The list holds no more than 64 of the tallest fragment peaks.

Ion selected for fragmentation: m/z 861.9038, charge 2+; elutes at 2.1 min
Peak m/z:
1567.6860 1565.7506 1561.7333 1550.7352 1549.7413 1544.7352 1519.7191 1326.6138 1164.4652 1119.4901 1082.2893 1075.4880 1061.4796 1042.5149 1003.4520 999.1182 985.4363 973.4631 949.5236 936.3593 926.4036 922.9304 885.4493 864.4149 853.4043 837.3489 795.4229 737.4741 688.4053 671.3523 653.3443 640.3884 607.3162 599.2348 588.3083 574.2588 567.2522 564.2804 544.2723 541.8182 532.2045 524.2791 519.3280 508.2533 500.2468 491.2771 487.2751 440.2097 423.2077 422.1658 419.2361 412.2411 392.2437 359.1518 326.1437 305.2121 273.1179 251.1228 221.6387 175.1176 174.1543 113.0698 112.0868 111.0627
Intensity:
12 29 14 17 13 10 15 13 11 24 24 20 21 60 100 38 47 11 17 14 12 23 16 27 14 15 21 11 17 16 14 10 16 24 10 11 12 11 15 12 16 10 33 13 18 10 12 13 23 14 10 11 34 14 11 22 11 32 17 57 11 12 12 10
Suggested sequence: [TMTpro]-HYDGSYSTFGER
Reliability: 0.90
Modified residues: a TMTpro tag on the N-terminus | Chemical formula: C70[13C]7H108N18[15N]2O25 | Precursor error: -2.3 ppm | Intensity explained: 23% | Backbone bonds with an ion: 4 of 11 | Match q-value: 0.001 | Protein match: Alpha-2-macroglobulin (A2M, P01023) | Residues: 1020-1031 | Taxon: Homo sapiens | Neutral mass: 1721.793 Da | Order not shown by the fragments: H1-D3, G4-S5, Y6-T8, F9-E11
Explained peaks: 112.09 R-NH3 immonium, 175.12 y_1+, 305.21 cleaved tag, 508.25 y_4+, 853.40 precursor-NH3++, 864.41 b_5+, 985.44 y_9-H2O+, 1003.45 y_9+

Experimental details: Sample source (organism): Homo sapiens. Experimental condition: run type: fraction series; material: spinal cord tissue; extract: high-pH reversed-phase peptide fraction; fraction: 54. The proteins had been digested by trypsin. The mass spectrometer used was Orbitrap Astral, with HCD as the fragmentation method.